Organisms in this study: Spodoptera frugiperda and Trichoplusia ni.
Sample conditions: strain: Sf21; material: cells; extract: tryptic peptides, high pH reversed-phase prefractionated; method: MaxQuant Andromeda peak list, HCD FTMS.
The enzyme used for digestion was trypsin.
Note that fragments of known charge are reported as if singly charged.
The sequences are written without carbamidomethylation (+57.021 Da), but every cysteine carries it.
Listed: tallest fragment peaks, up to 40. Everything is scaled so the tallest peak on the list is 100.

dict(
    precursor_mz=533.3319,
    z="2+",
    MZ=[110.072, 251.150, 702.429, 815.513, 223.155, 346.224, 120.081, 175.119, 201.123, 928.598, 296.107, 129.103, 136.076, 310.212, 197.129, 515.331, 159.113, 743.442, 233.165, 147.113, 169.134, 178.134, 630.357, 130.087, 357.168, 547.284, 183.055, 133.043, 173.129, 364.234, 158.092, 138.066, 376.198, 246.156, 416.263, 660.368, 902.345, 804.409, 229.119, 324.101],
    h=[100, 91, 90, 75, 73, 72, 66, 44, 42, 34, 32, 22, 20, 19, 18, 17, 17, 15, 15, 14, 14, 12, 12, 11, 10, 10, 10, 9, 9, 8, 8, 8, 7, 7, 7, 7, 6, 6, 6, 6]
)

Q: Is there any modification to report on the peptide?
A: No modifications to list.

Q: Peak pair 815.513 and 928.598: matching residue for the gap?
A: The two peaks differ by 113.085; this matches leucine or isoleucine (L/I), residue mass 113.084.

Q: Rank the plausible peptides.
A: HLLPVIFAR
Confidence in the match: 99%

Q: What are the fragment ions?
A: [(110.072, "imm. H"), (120.081, "imm. F"), (158.092, "y1-NH3"), (169.134, "internal-PV-CO"), (175.119, "y1"), (197.129, "internal-PV"), (223.155, "a2"), (246.156, "y2"), (251.150, "b2"), (310.212, "internal-LPV"), (346.224, "b3-H2O"), (364.234, "b3"), (376.198, "y3-NH3"), (702.429, "y6"), (815.513, "y7"), (928.598, "y8")]

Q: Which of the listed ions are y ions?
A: y1, y2, y6, y7 and y8.

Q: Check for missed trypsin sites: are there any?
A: No site was missed.

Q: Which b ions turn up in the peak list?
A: b2 and b3.

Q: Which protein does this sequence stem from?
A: SFRICE_024437 (SFRICE_024437, A0A2H1WV08, Spodoptera frugiperda), residues 382 to 390 (other genes whose proteins hold it: 2).